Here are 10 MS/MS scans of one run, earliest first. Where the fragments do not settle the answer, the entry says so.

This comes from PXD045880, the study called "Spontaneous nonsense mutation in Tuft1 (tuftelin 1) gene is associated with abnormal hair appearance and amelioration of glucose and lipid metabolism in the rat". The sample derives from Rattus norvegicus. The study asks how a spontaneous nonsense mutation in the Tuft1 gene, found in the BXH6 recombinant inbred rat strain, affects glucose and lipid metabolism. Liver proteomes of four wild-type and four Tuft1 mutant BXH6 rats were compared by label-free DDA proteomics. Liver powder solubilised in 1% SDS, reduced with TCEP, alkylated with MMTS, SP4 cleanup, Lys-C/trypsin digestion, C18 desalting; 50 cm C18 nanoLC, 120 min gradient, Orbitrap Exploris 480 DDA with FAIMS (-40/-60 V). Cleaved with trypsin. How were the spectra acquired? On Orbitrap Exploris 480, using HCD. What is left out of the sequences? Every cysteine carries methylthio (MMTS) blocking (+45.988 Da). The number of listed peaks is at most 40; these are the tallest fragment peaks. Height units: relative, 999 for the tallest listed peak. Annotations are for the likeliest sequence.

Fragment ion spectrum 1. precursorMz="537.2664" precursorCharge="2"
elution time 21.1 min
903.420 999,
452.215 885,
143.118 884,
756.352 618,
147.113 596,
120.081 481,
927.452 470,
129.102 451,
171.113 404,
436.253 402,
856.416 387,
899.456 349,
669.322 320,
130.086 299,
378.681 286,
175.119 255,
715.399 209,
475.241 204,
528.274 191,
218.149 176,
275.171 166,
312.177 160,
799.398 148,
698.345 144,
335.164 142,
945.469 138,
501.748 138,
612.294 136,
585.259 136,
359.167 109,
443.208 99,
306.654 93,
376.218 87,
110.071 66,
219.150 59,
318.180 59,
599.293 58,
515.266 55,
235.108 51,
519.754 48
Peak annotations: 175.119: y1 +R, 312.177: y2 +H, 475.241: y3 +Y, 612.294: y4 +H, 306.654: y4^2, 669.322: y5 +G, 335.164: y5^2, 756.352: y6 +S, 378.681: y6^2, 903.420: y7 +F, 452.215: y7^2, 501.748: y8^2 +V, 171.113: b2 +AV, 318.180: b3 +F, 599.293: b6 +SGH, 443.208: y7-H2O^2, 143.118: a2, 235.108: FS internal, 110.071: imm(H), 120.081: imm(F)
Candidates, best first:
  AVFSGHYHR 0.99
Another precursor seems to contribute: SDRPELTGAK (2+), giving 147.113: y1, 218.149: y2, 275.171: y3, 359.167: b3, 376.218: y4, 585.259: b5, 698.345: b6, 715.399: y7, 799.398: b7, 856.416: b8, 927.452: b9

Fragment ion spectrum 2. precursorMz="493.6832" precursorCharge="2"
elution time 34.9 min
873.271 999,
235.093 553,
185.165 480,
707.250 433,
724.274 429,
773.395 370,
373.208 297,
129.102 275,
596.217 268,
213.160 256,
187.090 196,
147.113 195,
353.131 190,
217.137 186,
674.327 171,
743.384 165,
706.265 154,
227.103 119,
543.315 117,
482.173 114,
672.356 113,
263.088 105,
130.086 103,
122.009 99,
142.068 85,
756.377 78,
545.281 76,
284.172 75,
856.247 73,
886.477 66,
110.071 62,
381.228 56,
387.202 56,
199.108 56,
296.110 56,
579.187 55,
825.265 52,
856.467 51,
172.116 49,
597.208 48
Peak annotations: 147.113: y1 +K, 296.110: y2 +C, 353.131: y3 +G, 482.173: y4 +E, 596.217: y5 +N, 724.274: y6 +Q, 873.271: y7 +C, 263.088: b2 +LC, 129.102: y1-H2O, 130.086: y1-NH3, 579.187: y5-NH3, 706.265: y6-H2O, 707.250: y6-NH3, 856.247: y7-NH3, 235.093: a2
Candidates, best first:
  LCQNEGCK 0.99
Another precursor seems to contribute: VLVEFNHK (2+), giving 213.160: b2, 284.172: y2, 545.281: y4, 674.327: y5, 773.395: y6, 886.477: y7

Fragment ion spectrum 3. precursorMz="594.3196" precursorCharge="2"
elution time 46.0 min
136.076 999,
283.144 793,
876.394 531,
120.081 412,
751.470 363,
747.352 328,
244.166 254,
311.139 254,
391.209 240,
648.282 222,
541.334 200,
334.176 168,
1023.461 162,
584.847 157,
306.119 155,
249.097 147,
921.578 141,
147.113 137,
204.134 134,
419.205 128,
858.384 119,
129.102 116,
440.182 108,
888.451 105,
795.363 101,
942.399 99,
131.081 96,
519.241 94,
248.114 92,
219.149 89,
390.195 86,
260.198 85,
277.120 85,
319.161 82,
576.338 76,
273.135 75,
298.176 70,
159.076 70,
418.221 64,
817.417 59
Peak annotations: 147.113: y1 +K, 159.076: b2 +SA, 129.102: y1-H2O, 131.081: a2
Candidates, best first:
  SAEELQQALAK 0.60
  something else 0.40

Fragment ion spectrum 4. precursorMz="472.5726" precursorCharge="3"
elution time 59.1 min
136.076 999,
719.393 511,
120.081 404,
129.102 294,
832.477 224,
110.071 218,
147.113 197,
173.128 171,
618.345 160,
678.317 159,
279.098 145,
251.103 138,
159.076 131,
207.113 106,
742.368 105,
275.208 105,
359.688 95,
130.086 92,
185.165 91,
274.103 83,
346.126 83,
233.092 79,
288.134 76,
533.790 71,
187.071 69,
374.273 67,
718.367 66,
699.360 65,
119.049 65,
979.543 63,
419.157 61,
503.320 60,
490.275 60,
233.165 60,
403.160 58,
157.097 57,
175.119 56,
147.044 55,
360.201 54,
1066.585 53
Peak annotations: 147.113: y1 +K, 275.208: y2 +K, 374.273: y3 +V, 503.320: y4 +E, 618.345: y5 +D, 719.393: y6 +T, 360.201: y6^2, 832.477: y7 +I, 979.543: y8 +F, 490.275: y8^2, 1066.585: y9 +S, 533.790: y9^2, 279.098: b2 +YD, 129.102: y1-H2O, 130.086: y1-NH3, 419.157: b4-H2O, 251.103: a2, 159.076: AS internal, 187.071: DA internal, 274.103: DAS internal, 346.126: TDE internal, 120.081: imm(F), 136.076: imm(Y)
Candidates, best first:
  YDASFITDEVKK 0.99

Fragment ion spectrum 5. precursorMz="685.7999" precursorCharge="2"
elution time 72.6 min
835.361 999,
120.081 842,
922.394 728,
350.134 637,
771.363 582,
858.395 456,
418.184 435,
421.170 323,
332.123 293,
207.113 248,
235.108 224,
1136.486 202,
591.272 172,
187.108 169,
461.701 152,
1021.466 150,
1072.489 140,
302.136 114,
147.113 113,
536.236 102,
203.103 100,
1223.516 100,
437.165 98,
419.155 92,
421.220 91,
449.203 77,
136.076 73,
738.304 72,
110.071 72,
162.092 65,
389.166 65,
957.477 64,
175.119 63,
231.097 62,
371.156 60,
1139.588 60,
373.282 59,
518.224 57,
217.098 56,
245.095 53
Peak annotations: 175.119: y1 +R, 421.170: y3 +PC, 591.272: y5 +GL, 738.304: y6 +M(ox), 835.361: y7 +P, 418.184: y7^2, 922.394: y8 +S, 461.701: y8^2, 1021.466: y9 +V, 1136.486: y10 +D, 1223.516: y11 +S, 235.108: b2 +FS, 350.134: b3 +D, 449.203: b4 +V, 536.236: b5 +S, 771.363: y7-CH4SO, 858.395: y8-CH4SO, 1072.489: y10-CH4SO, 217.098: b2-H2O, 332.123: b3-H2O, 518.224: b5-H2O, 207.113: a2, 187.108: VS internal, 245.095: PM(ox) internal, 302.136: SDV internal, 389.166: SDVS internal, 120.081: imm(F)
Candidates, best first:
  FSDVSPM(ox)GLPCR 0.99

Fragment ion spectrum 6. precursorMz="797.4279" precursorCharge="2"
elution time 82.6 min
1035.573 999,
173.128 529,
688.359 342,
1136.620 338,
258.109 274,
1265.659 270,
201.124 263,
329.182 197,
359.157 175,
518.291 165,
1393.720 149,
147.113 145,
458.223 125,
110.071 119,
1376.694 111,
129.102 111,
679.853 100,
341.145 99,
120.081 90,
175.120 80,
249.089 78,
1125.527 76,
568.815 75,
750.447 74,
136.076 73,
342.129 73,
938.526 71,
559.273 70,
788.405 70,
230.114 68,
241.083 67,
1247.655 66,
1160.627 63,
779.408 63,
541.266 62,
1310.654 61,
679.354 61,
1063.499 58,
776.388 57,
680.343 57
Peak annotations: 147.113: y1 +K, 750.447: y6, 938.526: y8 +ST, 1035.573: y9 +P, 518.291: y9^2, 1136.620: y10 +T, 568.815: y10^2, 1265.659: y11 +E, 1393.720: y12 +Q, 201.124: b2 +TV, 329.182: b3 +Q, 458.223: b4 +E, 559.273: b5 +T, 129.102: y1-H2O, 1247.655: y11-H2O, 1376.694: y12-NH3, 688.359: y12-H2O^2, 541.266: b5-H2O, 173.128: a2, 230.114: QE-CO internal, 258.109: QE internal, 341.145: QET-H2O internal, 359.157: QET internal, 120.081: imm(F)
Candidates, best first:
  TVQETPSTFETLLK 0.99

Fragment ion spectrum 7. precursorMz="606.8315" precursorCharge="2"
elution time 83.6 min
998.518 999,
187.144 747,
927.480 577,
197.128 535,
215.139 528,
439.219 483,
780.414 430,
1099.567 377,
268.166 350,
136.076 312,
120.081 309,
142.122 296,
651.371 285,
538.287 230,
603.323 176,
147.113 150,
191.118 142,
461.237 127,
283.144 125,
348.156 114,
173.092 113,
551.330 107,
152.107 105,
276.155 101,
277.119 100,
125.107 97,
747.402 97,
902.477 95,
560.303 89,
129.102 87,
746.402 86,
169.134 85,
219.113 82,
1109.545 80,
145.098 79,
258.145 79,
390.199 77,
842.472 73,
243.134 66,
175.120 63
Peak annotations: 147.113: y1 +K, 276.155: y2 +E, 439.219: y3 +Y, 538.287: y4 +V, 651.371: y5 +L, 780.414: y6 +E, 927.480: y7 +F, 998.518: y8 +A, 1099.567: y9 +T, 215.139: b2 +LT, 129.102: y1-H2O, 258.145: y2-H2O, 197.128: b2-H2O, 268.166: b3-H2O, 187.144: a2, 145.098: TA-CO internal, 173.092: TA internal, 191.118: AF-CO internal, 219.113: AF internal, 243.134: EL internal, 277.119: FE internal, 348.156: AFE internal, 461.237: AFEL internal, 120.081: imm(F), 136.076: imm(Y)
Candidates, best first:
  LTAFELVYEK 0.99

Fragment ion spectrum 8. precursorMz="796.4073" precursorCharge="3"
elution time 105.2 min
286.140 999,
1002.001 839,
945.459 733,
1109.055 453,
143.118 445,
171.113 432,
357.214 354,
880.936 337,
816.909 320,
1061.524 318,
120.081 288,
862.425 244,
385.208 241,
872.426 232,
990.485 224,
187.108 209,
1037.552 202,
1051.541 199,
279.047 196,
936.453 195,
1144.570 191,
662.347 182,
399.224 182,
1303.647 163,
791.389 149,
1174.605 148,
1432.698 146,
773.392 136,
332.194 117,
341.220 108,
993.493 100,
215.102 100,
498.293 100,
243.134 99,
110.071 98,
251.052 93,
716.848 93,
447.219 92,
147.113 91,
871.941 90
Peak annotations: 147.113: y1 +K, 332.194: y3 +QG, 447.219: y4 +D, 662.347: y6 +SK, 791.389: y7 +E, 862.425: y8 +A, 990.485: y9 +Q, 1061.524: y10 +A, 1174.605: y11 +L, 1303.647: y12 +E, 1432.698: y13 +E, 716.848: y13^2, 773.392: y14^2 +L, 816.909: y15^2 +S, 880.936: y16^2 +Q, 945.459: y17^2 +E, 1002.001: y18^2 +L, 1051.541: y19^2 +V, 1109.055: y20^2 +D, 1144.570: y21^2 +A, 171.113: b2 +VA, 286.140: b3 +D, 385.208: b4 +V, 498.293: b5 +L, 187.108: y2-NH3, 872.426: y16-NH3^2, 936.453: y17-H2O^2, 993.493: y18-NH3^2, 143.118: a2, 357.214: a4, 215.102: DV internal, 243.134: LE internal, 399.224: ADVL internal
Candidates, best first:
  VADVLEQSLEELAQAESKDQGK 0.99

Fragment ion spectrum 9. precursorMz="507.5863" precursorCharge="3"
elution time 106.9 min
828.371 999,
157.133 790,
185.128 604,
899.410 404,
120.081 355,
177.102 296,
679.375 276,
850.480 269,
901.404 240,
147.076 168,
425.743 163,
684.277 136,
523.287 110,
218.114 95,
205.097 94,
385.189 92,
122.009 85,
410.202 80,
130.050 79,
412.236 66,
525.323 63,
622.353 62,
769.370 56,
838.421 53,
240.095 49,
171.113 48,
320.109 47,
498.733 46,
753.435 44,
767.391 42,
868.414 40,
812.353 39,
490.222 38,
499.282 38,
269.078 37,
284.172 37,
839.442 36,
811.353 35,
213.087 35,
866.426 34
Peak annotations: 284.172: y2 +HK, 412.236: y4 +GA, 525.323: y5 +I, 753.435: y7 +DI, 850.480: y8 +P, 425.743: y8^2, 499.282: y9^2 +F, 205.097: b2 +GF, 177.102: a2, 320.109: LGC internal, 120.081: imm(F)
Candidates, best first:
  GFLGCFPDIIGAHK 0.99

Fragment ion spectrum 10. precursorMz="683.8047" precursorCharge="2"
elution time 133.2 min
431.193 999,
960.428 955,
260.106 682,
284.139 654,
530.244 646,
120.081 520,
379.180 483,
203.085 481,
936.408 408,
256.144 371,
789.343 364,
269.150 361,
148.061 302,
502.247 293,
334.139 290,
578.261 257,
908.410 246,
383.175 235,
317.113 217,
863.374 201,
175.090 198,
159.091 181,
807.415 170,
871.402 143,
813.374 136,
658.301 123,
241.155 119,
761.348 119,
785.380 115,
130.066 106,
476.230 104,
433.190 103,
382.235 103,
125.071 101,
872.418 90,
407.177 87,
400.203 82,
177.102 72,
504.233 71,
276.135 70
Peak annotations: 148.061: y1 +E, 334.139: y2 +W, 431.193: y3 +P, 578.261: y4 +F, 863.374: y7 +PGM, 960.428: y8 +P, 203.085: b2 +MA, 260.106: b3 +G, 407.177: b4 +F, 504.233: b5 +P, 658.301: b7 +PG, 789.343: b8 +M, 936.408: b9 +F, 175.090: a2, 379.180: a4, 476.230: a5, 761.348: a8, 908.410: a9, 256.144: PW-CO internal, 276.135: AGF internal, 284.139: PW internal, 383.175: PPGM internal, 433.190: PGMF internal, 530.244: PPGMF internal, 120.081: imm(F), 159.091: imm(W)
Candidates, best first:
  MAGFPPGMFPWE 0.99